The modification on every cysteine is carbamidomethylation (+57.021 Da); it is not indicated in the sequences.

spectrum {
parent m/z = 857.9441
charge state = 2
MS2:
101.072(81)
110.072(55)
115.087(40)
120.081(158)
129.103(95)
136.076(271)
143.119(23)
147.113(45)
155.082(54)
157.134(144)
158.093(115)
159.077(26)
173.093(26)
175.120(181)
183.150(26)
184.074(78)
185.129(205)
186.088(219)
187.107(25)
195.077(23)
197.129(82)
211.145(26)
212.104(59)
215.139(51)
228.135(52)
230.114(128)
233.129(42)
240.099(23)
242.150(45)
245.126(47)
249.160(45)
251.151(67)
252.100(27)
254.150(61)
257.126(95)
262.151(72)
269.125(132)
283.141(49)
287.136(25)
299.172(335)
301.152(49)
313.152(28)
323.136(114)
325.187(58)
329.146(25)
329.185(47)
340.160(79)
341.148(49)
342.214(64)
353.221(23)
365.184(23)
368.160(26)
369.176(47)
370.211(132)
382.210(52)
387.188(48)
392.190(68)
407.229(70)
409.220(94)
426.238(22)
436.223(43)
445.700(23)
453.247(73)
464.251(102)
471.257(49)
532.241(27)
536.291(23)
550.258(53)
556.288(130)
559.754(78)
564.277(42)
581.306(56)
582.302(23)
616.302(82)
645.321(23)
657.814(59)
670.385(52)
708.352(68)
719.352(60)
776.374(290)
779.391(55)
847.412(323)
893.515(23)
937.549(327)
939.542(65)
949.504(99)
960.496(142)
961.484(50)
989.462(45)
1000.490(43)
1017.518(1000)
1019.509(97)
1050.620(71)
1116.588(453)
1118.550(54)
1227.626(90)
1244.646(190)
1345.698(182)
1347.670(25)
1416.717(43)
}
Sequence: LANATQVGLAGYFFSR
Confidence: 0.99
Mods: none
Theoretical neutral mass: 1713.8839 Da
Precursor error: -5.9 ppm
Share of listed intensity explained: 66%
Protein's organism: Neurospora crassa
Explained peaks: 1017.518 y9+, 1116.588 y10+, 299.172 b3+, 847.412 y7+, 776.374 y6+, 136.076 immonium Y, 186.088 int AN, 185.129 b2+, 1244.646 y11+, 1345.698 y12+, 175.120 y1+, 120.081 immonium F, 157.134 a2+, 960.496 y8+, 370.211 b4+, 269.125 int NAT-H2O, 556.288 y4+, 230.114 int TQ, 158.093 y1-NH3+, 257.126 int ANA, 409.220 y3+, 1227.626 y11-NH3+, 101.072 immonium Q, 453.247 b5-H2O+, 262.151 y2+, 392.190 y3-NH3+, 342.214 a4+, 719.352 y5+, 212.104 int TQ-H2O, 581.306 b6-H2O+, 155.082 int AT-H2O, 228.135 int QV, 283.141 int ATQ-H2O, 471.257 b5+, 301.152 int ATQ, 245.126 y2-NH3+, 329.185 int TQV, 242.150 int GLA, 1000.490 y9-NH3+, 368.160 int GYF, 173.093 int AT, 287.136 int NAT

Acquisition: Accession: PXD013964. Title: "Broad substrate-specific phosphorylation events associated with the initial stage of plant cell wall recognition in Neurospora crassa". Source species: Neurospora crassa. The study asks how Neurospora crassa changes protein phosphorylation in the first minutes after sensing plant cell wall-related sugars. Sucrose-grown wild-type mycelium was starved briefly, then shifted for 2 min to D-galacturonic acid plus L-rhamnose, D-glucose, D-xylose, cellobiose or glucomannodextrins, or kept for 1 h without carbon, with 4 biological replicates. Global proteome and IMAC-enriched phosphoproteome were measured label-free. Recorded for this sample: strain: FGSC 2489; genotype: wild type; medium: Vogel's salts, pre-grown on 2% sucrose; treatment: D-xylose; dose: 2 mM; time: 2 minute. Cleavage enzyme: trypsin. Which instrument? Q Exactive.